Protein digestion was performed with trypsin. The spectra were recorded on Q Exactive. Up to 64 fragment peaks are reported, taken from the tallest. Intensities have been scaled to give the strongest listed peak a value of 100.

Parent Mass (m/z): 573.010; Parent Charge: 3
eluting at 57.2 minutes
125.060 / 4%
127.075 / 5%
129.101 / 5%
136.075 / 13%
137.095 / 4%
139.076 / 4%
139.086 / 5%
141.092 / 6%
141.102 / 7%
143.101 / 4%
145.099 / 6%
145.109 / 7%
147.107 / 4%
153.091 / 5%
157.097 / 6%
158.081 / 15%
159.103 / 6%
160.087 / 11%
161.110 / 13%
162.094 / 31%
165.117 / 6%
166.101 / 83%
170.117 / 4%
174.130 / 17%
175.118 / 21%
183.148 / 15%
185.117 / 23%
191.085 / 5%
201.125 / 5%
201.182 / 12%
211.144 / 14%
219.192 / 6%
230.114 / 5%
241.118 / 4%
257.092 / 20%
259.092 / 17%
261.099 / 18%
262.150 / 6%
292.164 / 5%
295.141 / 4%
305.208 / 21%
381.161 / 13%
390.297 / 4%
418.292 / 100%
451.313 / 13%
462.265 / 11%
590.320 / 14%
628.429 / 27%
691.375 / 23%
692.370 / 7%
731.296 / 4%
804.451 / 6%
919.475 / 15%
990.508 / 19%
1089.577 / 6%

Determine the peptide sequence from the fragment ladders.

The precursor has m/z 573.010 and charge 3+, which gives a neutral mass of 1716.008 Da.

y ladder, read from the C-terminal end, beginning with water plus a proton (19.018):
y1 175.118: +156.100 = R
y2 262.150: +87.032 = S
y4 462.265: +200.115 = possibly L/I + S, or T + V (order not shown)
y5 590.320: +128.055 = Q
y6 691.375: +101.055 = T
y7 804.451: +113.076 = L/I
y8 919.475: +115.024 = D
y9 990.508: +71.033 = A
y10 1089.577: +99.069 = V
MH+ - last y ion: 627.44 = a stretch of undetermined residues

b series from the N-terminal end, starting value H+ (1.007):
b1 418.292: +417.285 = L/I with the terminal +304.21
b3 628.429: +210.137 = possibly L/I + P (order not shown)

From these steps alone: (itraq8)-L[gap 210.137]VADLTQ[gap 200.115]SR. L = Leu or Ile.

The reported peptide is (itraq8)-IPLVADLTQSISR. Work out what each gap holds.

Gap 210.137 -> PL (210.137)
Gap 200.115 -> SI (200.116)
The peptide's calculated mass is 1716.009 Da.

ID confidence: secure, 99%
Ions assigned:
175.12	y1
262.15	y2
305.21	cleaved tag
390.30	a1
418.29	b1
462.27	y4
590.32	y5
628.43	b3
691.38	y6
804.45	y7
919.48	y8
990.51	y9
1089.58	y10